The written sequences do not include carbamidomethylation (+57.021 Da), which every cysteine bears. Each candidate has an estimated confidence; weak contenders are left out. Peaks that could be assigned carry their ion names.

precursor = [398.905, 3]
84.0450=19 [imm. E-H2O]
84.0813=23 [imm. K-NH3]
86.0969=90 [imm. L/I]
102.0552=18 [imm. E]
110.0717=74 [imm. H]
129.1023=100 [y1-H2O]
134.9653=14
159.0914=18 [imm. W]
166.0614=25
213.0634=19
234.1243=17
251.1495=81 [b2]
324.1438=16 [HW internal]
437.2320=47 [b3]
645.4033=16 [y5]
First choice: LHWLEQLKK [0.90]
Modified residues: none; Matched intensity: 87%; Bonds covered: 3 of 8; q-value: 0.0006; Precursor neutral mass: 1193.693 Da; Residues the ladder does not order: L1-H2, E5-K9

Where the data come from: The sample was obtained from Microbacterium sp. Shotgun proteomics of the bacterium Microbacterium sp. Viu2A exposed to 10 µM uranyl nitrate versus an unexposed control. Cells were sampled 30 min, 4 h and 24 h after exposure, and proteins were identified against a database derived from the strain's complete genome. Experimental condition: strain: Viu2A. Proteins were proteolysed with trypsin. Which instrument? Q Exactive HF.